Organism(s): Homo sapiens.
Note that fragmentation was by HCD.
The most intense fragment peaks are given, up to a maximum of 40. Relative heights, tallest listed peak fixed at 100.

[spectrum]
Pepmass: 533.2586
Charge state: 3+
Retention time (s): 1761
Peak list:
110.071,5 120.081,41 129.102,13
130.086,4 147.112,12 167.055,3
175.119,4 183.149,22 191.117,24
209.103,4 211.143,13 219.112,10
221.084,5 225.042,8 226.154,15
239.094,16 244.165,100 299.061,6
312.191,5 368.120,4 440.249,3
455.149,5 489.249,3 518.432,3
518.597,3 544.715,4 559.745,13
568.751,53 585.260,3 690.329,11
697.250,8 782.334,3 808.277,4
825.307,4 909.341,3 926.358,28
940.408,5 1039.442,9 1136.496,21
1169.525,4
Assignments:
y(1) +K 147.112
y(2) +P 244.165
y(8) 940.408
y(10) +TQ 1169.525
y(10)++ 585.260
y(12)++ +PL 690.329
b(2) +FA 219.112
y(1)-H2O 129.102
y(1)-NH3 130.086
y(2)-H2O 226.154
a(2) 191.117
int(PL-CO) 183.149
int(PL) 211.143
int(PLT) 312.191
int(HDD) 368.120
int(PLTQ) 440.249
int(SHDD) 455.149
imm(H) 110.071
imm(F) 120.081
Best match: FAPLTQNQSHDDPK [strong, 90%]
Mods: none; Chemical formula: C69H104N20O24; Calculated monoisotopic mass: 1596.7532 Da; Backbone bonds with an ion: 5 of 13; Protein match: tRNA (guanine-N(7)-)-methyltransferase (METTL1, Q9UBP6); Protein's organism: Homo sapiens; Precursor neutral mass: 1596.754 Da; Order not fixed by the main ion series: F1-A2, P3-L4, T5-Q6, N7-D12